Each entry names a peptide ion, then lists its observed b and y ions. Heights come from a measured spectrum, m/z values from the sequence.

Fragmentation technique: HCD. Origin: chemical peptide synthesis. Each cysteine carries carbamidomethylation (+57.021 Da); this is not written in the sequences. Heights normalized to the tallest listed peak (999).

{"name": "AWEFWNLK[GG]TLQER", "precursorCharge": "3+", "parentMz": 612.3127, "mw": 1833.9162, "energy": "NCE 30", "peak_list": {"175.119": [160, "y1"], "258.124": [669, "b2"], "304.162": [140, "y2"], "387.166": [130, "b3"], "432.220": [280, "y3"], "444.749": [110, "y6²⁺"], "501.291": [100, "y7²⁺"], "545.304": [260, "y4"], "558.312": [100, "y8²⁺"], "646.352": [999, "y5"], "651.352": [310, "y9²⁺"], "724.886": [150, "y10²⁺"], "789.407": [130, "y11²⁺"], "888.490": [529, "y6"], "1001.574": [270, "y7"], "1115.617": [290, "y8"], "1301.696": [60, "y9"]}}

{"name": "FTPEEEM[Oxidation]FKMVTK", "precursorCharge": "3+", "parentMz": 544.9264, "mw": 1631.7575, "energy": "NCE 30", "peak_list": {"147.113": [100, "y1"], "248.160": [160, "y2"], "249.123": [240, "b2"], "347.229": [40, "y3"], "450.738": [10, "y7²⁺"], "478.269": [60, "y4"], "515.259": [30, "y8²⁺"], "579.780": [110, "y9²⁺"], "606.364": [30, "y5"], "644.302": [130, "y10²⁺"], "692.828": [999, "y11²⁺"], "743.352": [40, "y12²⁺"], "753.433": [30, "y6"], "900.468": [30, "y7"], "1029.511": [30, "y8"], "1158.553": [50, "y9"]}}

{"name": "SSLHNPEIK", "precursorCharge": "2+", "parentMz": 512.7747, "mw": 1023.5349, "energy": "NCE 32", "peak_list": {"147.113": [809, "y1"], "175.071": [210, "b2"], "260.197": [999, "y2"], "288.155": [10, "b3"], "318.659": [20, "b6²⁺"], "369.201": [859, "y6²⁺"], "383.180": [110, "b7²⁺"], "389.239": [30, "y3"], "425.214": [460, "b4"], "425.743": [450, "y7²⁺"], "469.259": [280, "y8²⁺"], "486.292": [769, "y4"], "539.257": [939, "b5"], "600.335": [699, "y5"], "636.310": [60, "b6"], "737.394": [739, "y6"], "765.353": [699, "b7"], "850.478": [230, "y7"], "878.437": [170, "b8"], "937.510": [20, "y8"]}}

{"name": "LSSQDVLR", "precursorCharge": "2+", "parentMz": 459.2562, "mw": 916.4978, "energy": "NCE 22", "peak_list": {"175.119": [90, "y1"], "201.123": [609, "b2"], "288.203": [90, "y2"], "315.682": [20, "y5²⁺"], "359.198": [340, "y6²⁺"], "387.271": [100, "y3"], "402.714": [100, "y7²⁺"], "416.214": [30, "b4"], "502.298": [300, "y4"], "531.241": [30, "b5"], "630.357": [170, "y5"], "717.389": [999, "y6"], "743.393": [10, "b7"], "804.421": [609, "y7"]}}

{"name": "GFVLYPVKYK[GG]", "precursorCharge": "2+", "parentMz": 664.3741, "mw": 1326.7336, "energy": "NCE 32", "peak_list": {"205.097": [370, "b2"], "261.156": [40, "y1"], "304.166": [549, "b3"], "374.721": [60, "y5²⁺"], "417.250": [110, "b4"], "456.253": [30, "y6²⁺"], "552.314": [270, "y3"], "651.382": [80, "y4"], "748.435": [999, "y5"], "911.499": [519, "y6"], "1024.583": [230, "y7"], "1123.651": [40, "y8"]}}

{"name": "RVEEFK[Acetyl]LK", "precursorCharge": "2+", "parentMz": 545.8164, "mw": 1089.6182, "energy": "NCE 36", "peak_list": {"147.113": [519, "y1"], "256.177": [20, "b2"], "260.197": [320, "y2"], "385.219": [110, "b3"], "416.222": [50, "b6²⁺"], "430.302": [90, "y3"], "514.262": [300, "b4"], "577.371": [70, "y4"], "661.330": [549, "b5"], "706.413": [40, "y5"], "831.436": [999, "b6"], "835.456": [40, "y6"], "934.524": [40, "y7"], "944.520": [290, "b7"]}}

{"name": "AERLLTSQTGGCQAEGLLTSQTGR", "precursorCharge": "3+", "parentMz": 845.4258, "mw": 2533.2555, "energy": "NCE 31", "peak_list": {"175.119": [86, "y1"], "201.087": [43, "b2"], "232.140": [97, "y2"], "333.188": [129, "y3"], "357.188": [150, "b3"], "461.247": [118, "y4"], "470.272": [75, "b4"], "500.775": [32, "b9²⁺"], "529.285": [21, "b10²⁺"], "548.279": [473, "y5"], "557.796": [64, "b11²⁺"], "583.356": [354, "b5"], "637.812": [43, "b12²⁺"], "649.326": [999, "y6"], "684.404": [236, "b6"], "701.841": [32, "b13²⁺"], "737.359": [97, "b14²⁺"], "739.357": [32, "y14²⁺"], "762.410": [859, "y7"], "771.436": [118, "b7"], "818.391": [21, "y16²⁺"], "830.391": [54, "b16²⁺"], "875.495": [193, "y8"], "899.495": [279, "b8"], "932.516": [967, "y9"], "976.461": [32, "y19²⁺"], "1000.542": [193, "b9"], "1057.564": [150, "b10"], "1061.559": [569, "y10"], "1089.545": [32, "y21²⁺"], "1114.585": [301, "b11"], "1132.596": [419, "y11"], "1260.654": [75, "y12"], "1274.616": [118, "b12"], "1402.674": [64, "b13"], "1534.728": [32, "y15"], "1659.776": [32, "b16"]}}

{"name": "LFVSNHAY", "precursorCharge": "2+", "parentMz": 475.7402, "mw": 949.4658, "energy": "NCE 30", "peak_list": {"182.081": [20, "y1"], "253.118": [20, "y2"], "261.160": [509, "b2"], "345.664": [20, "y6²⁺"], "349.685": [20, "b6²⁺"], "390.177": [250, "y3"], "419.198": [30, "y7²⁺"], "504.220": [90, "y4"], "591.252": [470, "y5"], "690.321": [999, "y6"], "837.389": [350, "y7"]}}

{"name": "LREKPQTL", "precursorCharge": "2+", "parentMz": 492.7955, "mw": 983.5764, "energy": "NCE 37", "peak_list": {"132.102": [200, "y1"], "233.150": [390, "y2"], "264.169": [30, "b4²⁺"], "270.192": [210, "b2"], "312.695": [210, "b5²⁺"], "361.208": [30, "y3"], "376.724": [80, "b6²⁺"], "399.235": [599, "b3"], "427.248": [140, "b7²⁺"], "436.253": [310, "y7²⁺"], "458.261": [100, "y4"], "527.330": [999, "b4"], "586.356": [20, "y5"], "624.383": [120, "b5"], "715.398": [20, "y6"], "752.441": [450, "b6"], "853.489": [20, "b7"], "871.500": [70, "y7"]}}

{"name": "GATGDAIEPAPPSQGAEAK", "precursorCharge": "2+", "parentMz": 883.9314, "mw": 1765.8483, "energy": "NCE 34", "peak_list": {"129.066": [10, "b2"], "147.113": [20, "y1"], "218.150": [30, "y2"], "230.114": [30, "b3"], "287.135": [10, "b4"], "347.193": [10, "y3"], "402.162": [60, "b5"], "418.230": [20, "y4"], "442.727": [80, "y9²⁺"], "473.199": [120, "b6"], "475.251": [80, "y5"], "586.283": [70, "b7"], "603.310": [30, "y6"], "690.342": [60, "y7"], "715.326": [30, "b8"], "787.394": [130, "y8"], "883.416": [20, "b10"], "884.447": [999, "y9"], "955.484": [60, "y10"], "1052.537": [410, "y11"], "1181.580": [100, "y12"], "1294.664": [40, "y13"], "1365.701": [10, "y14"]}}

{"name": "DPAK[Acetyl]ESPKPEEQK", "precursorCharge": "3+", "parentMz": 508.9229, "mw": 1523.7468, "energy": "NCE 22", "peak_list": {"147.113": [30, "y1"], "213.087": [160, "b2"], "275.171": [80, "y2"], "284.124": [100, "b3"], "315.658": [20, "y5²⁺"], "428.232": [50, "y7²⁺"], "448.230": [40, "b8²⁺"], "454.230": [130, "b4"], "471.748": [200, "y8²⁺"], "536.269": [380, "y9²⁺"], "561.277": [20, "b10²⁺"], "583.272": [70, "b5"], "621.322": [569, "y10²⁺"], "625.799": [150, "b11²⁺"], "630.309": [120, "y5"], "656.841": [999, "y11²⁺"], "689.828": [30, "b12²⁺"], "705.367": [40, "y12²⁺"], "895.452": [10, "b8"]}}

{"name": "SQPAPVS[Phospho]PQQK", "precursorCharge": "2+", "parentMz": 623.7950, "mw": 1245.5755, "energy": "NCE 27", "peak_list": {"147.113": [30, "y1"], "216.098": [609, "b2"], "313.151": [40, "b3"], "384.188": [100, "b4"], "432.205": [350, "y7²⁺"], "500.283": [120, "y4"], "516.250": [999, "y9²⁺"], "667.281": [40, "y5"], "863.402": [500, "y7"], "1031.492": [769, "y9"]}}

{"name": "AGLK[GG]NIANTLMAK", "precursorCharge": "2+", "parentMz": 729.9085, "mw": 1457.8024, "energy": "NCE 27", "peak_list": {"147.113": [160, "y1"], "218.150": [270, "y2"], "242.150": [60, "b3"], "349.190": [260, "y3"], "462.274": [80, "y4"], "484.288": [370, "b4"], "499.275": [20, "b9²⁺"], "563.322": [130, "y5"], "598.331": [150, "b5"], "609.337": [609, "y10²⁺"], "621.337": [20, "b11²⁺"], "665.879": [330, "y11²⁺"], "677.365": [250, "y6"], "694.390": [190, "y12²⁺"], "711.415": [330, "b6"], "748.402": [909, "y7"], "782.452": [90, "b7"], "861.486": [390, "y8"], "896.495": [40, "b8"], "975.529": [999, "y9"], "997.543": [70, "b9"], "1110.627": [100, "b10"], "1217.667": [160, "y10"], "1241.667": [110, "b11"], "1312.704": [80, "b12"]}}